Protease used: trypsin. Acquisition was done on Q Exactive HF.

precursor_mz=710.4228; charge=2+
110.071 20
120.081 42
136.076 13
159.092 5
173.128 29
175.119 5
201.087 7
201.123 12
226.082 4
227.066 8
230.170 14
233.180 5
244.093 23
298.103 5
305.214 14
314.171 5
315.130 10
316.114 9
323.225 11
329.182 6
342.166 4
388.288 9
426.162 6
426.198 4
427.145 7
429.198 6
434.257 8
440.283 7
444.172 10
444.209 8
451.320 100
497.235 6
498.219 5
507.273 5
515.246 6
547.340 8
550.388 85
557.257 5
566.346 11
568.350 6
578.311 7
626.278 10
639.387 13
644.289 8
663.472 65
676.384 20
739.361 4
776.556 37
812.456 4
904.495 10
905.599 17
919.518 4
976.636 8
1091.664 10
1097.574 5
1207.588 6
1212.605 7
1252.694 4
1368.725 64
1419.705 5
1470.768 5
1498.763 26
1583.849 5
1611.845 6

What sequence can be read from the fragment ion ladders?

The uncharged mass of the precursor at m/z 710.4228 (2+) is 1418.831 Da.

y series read C-terminus first; origin at water plus a proton (19.018):
y1 451.320: +432.302 = K(+304.21)
y2 550.388: +99.068 = V
y3 663.472: +113.084 = L/I
y4 776.556: +113.084 = L/I
y5 905.599: +129.043 = E
y6 976.636: +71.037 = A
y7 1091.664: +115.028 = D
Remainder from the last y ion to MH+: 328.17 = a stretch of undetermined residues

With a proton (1.007) as the starting point, the b ladder from the N-terminus reads:
b2 201.123: +200.116 = a gap that fits L/I + S, or T + V (order open)
b3 329.182: +128.059 = Q
b4 444.209: +115.027 = D
b5 515.246: +71.037 = A
b6 644.289: +129.043 = E

That gives [200.116]QDAELLVK[+304.2071]; these steps do not settle the rest. Each L may be isoleucine.

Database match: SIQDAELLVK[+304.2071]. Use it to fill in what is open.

The gap of 200.116 is SI, calculated 200.116.
Peptide mass: 1418.831 Da (calculated).

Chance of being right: 99%
Annotation: 173.13 a2, 201.09 int AE, 201.12 b2, 244.09 int QD, 298.10 int DAE-H2O, 305.21 intact tag, 314.17 int AEL, 315.13 int QDA, 316.11 int DAE, 329.18 b3, 426.20 b4-H2O, 429.20 int DAEL, 444.17 int QDAE, 444.21 b4, 451.32 y1, 497.24 b5-H2O, 498.22 b5-NH3, 515.25 b5, 550.39 y2, 626.28 b6-H2O, 644.29 b6, 663.47 y3, 739.36 b7-H2O, 776.56 y4, 905.60 y5, 976.64 y6, 1091.66 y7